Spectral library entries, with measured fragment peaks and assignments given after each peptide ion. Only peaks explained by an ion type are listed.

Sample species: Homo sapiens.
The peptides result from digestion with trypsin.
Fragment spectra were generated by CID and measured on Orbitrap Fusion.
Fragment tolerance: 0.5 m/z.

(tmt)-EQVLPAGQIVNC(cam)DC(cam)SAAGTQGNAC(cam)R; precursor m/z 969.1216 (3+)
335.1:0.05 [y2]
406.2:0.07 [y3]
577.2:0.29 [y5]
578.3:0.07 [y5 13C]
583.5:0.19 [b9++]
586.3:0.21 [b3]
633.0:0.10 [b10++]
699.4:1.00 [b4]
700.4:0.26 [b4 13C]
705.3:0.19 [y6]
706.3:0.05 [y6 13C]
770.1:0.13 [b12++]
806.3:0.09 [y7]
807.4:0.05 [y7 13C]
812.5:0.06 [y15-H2O++]
821.5:0.16 [y15++]
845.3:0.17 [y8-H2O]
863.3:0.50 [y8]
864.3:0.19 [y8 13C]
867.5:0.12 [b6]
868.6:0.08 [b6 13C]
916.4:0.09 [y9-H2O]
934.3:0.35 [y9]
935.4:0.12 [y9 13C]
951.3:0.09 [b15++]
977.6:0.12 [b16-H2O++]
1005.4:0.12 [y10]
1022.2:0.24 [b17++]
1052.5:0.17 [b8]
1053.5:0.07 [b8 13C]
1092.3:0.14 [y11]
1093.5:0.07 [y11 13C]
1101.3:0.11 [b19++]
1104.2:0.19 [y21++]
1165.6:0.26 [b9]
1166.6:0.13 [b9 13C]
1264.7:0.41 [b10]
1265.7:0.30 [b10 13C]
1286.4:0.29 [b23++]
1367.4:0.07 [y13]
1378.7:0.11 [b11]
1379.7:0.06 [b11 13C]
1641.6:0.06 [y15]
1642.5:0.06 [y15 13C]
Posterior probability: 0.99

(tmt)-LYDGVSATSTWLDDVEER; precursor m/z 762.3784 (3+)
304.1:0.13 [y2]
415.2:0.05 [y3-H2O]
433.2:0.24 [y3]
518.8:0.13 [b8++]
532.2:0.17 [y4]
533.3:0.07 [y4 13C]
581.8:0.10 [y9++]
647.3:0.19 [y5]
697.3:1.00 [b11-H2O++]
706.0:0.10 [b11++]
753.6:0.18 [b12-H2O++]
777.3:0.14 [b5]
778.3:0.07 [b5 13C]
875.3:0.34 [y7]
876.3:0.19 [y7 13C]
927.2:0.29 [b15++]
935.6:0.07 [b7]
936.6:0.05 [b7 13C]
1036.5:0.07 [b8]
1037.5:0.05 [b8 13C]
1061.4:0.12 [y8]
1062.4:0.10 [y8 13C]
1206.5:0.06 [b10-H2O]
1224.5:0.05 [b10]
Posterior probability: 0.99

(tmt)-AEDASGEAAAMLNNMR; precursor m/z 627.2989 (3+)
306.1:0.11 [y2]
420.1:0.12 [y3]
445.3:0.09 [b7++]
471.7:0.04 [b8-H2O++]
480.9:0.27 [b8++]
516.3:0.61 [b9++]
534.2:0.50 [y4]
535.1:0.13 [y4 13C]
551.7:1.00 [b10++]
617.1:0.60 [b11++]
621.6:0.37 [prec-H2O+++]
630.3:0.04 [y5-NH3]
647.3:0.40 [y5]
648.3:0.10 [y5 13C]
673.9:0.76 [b12++]
730.9:0.05 [b13++]
778.3:0.29 [y6]
779.3:0.11 [y6 13C]
788.0:0.28 [b14++]
849.3:0.16 [y7]
850.3:0.05 [y7 13C]
853.3:0.24 [b15++]
889.3:0.06 [b7]
920.3:0.09 [y8]
921.3:0.04 [y8 13C]
1031.4:0.05 [b9]
1102.5:0.05 [b10]
Posterior probability: 0.99

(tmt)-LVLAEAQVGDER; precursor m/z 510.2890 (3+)
304.2:0.03 [y2]
352.2:0.03 [y6++]
378.3:0.09 [b5++]
387.8:0.03 [y7++]
413.8:0.37 [b6++]
419.2:0.05 [y3]
458.2:0.02 [y4-H2O]
476.2:0.51 [y4]
477.5:0.23 [b7++]
518.5:0.02 [b8-H2O++]
527.4:1.00 [a3 or b8++]
555.6:0.12 [b9++ or b3]
575.2:0.22 [y5]
576.4:0.05 [y5 13C]
626.4:0.07 [b4]
627.4:0.01 [b4 13C]
703.3:0.09 [y6]
704.3:0.02 [y6 13C]
755.4:0.17 [b5]
756.4:0.04 [b5 13C]
774.3:0.02 [y7]
826.5:0.03 [b6]
954.5:0.06 [b7]
955.5:0.02 [b7 13C]
Posterior probability: 0.99

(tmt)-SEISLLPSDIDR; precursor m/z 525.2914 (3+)
351.7:0.44 [y6++]
380.2:0.12 [b5++]
408.3:0.08 [y7++]
436.8:0.90 [b6++]
605.3:0.04 [y5]
628.3:0.02 [b4-H2O]
646.3:0.03 [b4]
684.3:0.03 [y6-H2O]
702.3:1.00 [y6]
703.3:0.23 [y6 13C]
759.4:0.39 [b5]
760.4:0.08 [b5 13C]
815.3:0.03 [y7]
872.5:0.24 [b6]
873.5:0.07 [b6 13C]
Posterior probability: 0.99